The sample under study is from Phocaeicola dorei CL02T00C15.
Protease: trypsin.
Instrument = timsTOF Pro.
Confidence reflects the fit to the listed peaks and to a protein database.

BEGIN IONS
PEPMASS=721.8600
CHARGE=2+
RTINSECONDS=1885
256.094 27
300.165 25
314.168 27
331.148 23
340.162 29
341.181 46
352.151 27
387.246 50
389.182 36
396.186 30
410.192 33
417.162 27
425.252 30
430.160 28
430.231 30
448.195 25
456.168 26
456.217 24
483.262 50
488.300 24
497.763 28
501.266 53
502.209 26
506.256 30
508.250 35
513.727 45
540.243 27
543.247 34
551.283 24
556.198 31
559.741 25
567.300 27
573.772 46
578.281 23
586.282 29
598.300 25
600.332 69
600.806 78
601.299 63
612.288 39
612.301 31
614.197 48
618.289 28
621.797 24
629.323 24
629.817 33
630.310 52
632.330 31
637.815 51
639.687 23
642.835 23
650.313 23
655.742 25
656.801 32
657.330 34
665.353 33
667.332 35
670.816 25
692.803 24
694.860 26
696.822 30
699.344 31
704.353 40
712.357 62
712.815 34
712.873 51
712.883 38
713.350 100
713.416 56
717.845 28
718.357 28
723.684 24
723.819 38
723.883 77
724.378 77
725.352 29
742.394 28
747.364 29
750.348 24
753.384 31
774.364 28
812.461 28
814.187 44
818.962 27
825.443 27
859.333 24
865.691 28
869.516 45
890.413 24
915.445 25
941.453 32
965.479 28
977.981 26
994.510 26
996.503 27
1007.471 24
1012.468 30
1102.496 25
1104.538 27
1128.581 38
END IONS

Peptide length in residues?
15 residues.

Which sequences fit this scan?
NAEDGSGVIVDPAAK
Estimated probability: 99%
Other contenders: n/a

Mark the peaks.
430.160 -> b4, 483.262 -> y5-H2O, 501.266 -> y5, 556.198 -> b6-H2O, 600.332 -> y6, 614.197 -> b7-NH3, 629.323 -> y13++, 713.350 -> prec-NH3++, 713.416 -> y7, 869.516 -> y9, 1128.581 -> y12

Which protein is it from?
Proline--tRNA ligase (proS, A0A5C6L8P5), residues 102 to 116.

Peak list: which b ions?
b4.